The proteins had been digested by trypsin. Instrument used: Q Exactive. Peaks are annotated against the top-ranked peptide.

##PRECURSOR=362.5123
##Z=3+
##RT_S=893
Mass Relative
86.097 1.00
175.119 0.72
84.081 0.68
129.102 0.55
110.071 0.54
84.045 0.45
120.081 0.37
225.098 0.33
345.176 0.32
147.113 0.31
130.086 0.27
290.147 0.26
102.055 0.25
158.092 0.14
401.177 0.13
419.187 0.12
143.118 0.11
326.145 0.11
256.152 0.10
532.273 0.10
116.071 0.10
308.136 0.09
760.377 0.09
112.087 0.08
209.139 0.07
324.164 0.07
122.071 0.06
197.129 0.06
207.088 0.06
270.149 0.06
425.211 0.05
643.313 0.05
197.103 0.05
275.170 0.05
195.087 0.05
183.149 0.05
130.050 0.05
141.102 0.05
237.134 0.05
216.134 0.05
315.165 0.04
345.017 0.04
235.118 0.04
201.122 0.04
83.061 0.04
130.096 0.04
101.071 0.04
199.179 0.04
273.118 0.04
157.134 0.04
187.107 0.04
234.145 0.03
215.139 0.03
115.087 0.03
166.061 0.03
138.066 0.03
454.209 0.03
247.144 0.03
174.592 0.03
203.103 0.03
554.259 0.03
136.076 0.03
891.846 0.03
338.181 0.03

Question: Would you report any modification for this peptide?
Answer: The answer is no.

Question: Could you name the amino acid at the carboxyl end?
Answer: Arginine, i.e. R.

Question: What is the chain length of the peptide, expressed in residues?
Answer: Number of residues: 9.

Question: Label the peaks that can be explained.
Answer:
y1 175.12
y2 290.15
y3 419.19
y4 532.27
y6 760.38
b3 326.15
b4 425.21
b5 554.26
y1-NH3 158.09
y2-NH3 273.12
y3-H2O 401.18
y5-H2O 643.31
b3-H2O 308.14
internal-SHV 324.16
imm E-H2O 84.05
imm L/I 86.10
imm E 102.06
imm H 110.07
imm R-NH3 112.09

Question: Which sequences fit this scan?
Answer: TSHVELEDR
Probability: 99%

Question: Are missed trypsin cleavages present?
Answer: Zero missed sites.

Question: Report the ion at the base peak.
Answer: The ion imm L/I accounts for m/z 86.097: the immonium ion of leucine or isoleucine.